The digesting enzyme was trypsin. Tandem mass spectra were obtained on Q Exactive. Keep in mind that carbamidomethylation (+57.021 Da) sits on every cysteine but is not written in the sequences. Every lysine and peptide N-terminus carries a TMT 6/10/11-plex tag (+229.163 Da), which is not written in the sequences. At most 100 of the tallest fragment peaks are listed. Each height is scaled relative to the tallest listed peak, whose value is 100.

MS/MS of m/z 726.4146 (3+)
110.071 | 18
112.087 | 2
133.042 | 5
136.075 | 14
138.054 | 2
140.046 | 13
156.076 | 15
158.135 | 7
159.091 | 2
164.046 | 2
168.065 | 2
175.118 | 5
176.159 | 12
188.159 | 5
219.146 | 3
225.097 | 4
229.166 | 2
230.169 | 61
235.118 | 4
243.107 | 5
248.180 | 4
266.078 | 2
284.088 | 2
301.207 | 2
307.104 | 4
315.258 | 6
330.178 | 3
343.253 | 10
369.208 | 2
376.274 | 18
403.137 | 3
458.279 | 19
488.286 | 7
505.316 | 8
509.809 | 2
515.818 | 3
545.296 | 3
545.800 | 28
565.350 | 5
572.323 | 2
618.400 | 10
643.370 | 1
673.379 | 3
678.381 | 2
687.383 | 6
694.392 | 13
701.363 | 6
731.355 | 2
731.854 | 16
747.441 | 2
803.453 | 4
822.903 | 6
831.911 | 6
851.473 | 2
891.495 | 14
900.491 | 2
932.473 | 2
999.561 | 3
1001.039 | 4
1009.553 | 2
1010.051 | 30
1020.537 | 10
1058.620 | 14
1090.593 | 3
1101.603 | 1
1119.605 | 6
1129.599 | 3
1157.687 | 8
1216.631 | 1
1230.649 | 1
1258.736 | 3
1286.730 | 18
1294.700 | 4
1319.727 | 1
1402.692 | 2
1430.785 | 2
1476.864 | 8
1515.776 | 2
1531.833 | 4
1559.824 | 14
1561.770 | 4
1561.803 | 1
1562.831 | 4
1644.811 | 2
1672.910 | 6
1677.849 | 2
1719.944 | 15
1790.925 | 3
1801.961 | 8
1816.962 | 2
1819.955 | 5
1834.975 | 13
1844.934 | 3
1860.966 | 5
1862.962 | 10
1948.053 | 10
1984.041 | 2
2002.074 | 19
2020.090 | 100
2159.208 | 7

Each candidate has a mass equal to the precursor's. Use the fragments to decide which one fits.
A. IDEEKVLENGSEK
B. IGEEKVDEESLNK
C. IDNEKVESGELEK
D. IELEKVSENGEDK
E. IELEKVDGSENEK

It is C, IDNEKVESGELEK. Match counts for b and y ions: 8 for A, 4 for B, 23 for C, 4 for D and 6 for E.

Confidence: 99%
Matched peaks: 230.17 tag ion, 315.26 a1, 343.25 b1, 376.27 y1, 458.28 b2, 488.29 y2-NH3, 505.32 y2, 572.32 b3, 618.40 y3, 678.38 b8-H2O++, 687.38 b8++, 701.36 b4, 747.44 y4, 803.45 y10++, 851.47 y11-H2O++, 891.50 y6, 1020.54 y7, 1058.62 b5, 1101.60 y8-H2O, 1119.61 y8, 1157.69 b6, 1258.74 a7, 1286.73 b7, 1430.79 b9, 1476.86 y9, 1531.83 a10, 1559.82 b10, 1672.91 b11, 1719.94 y11, 1801.96 b12, 1816.96 y12-H2O, 1834.98 y12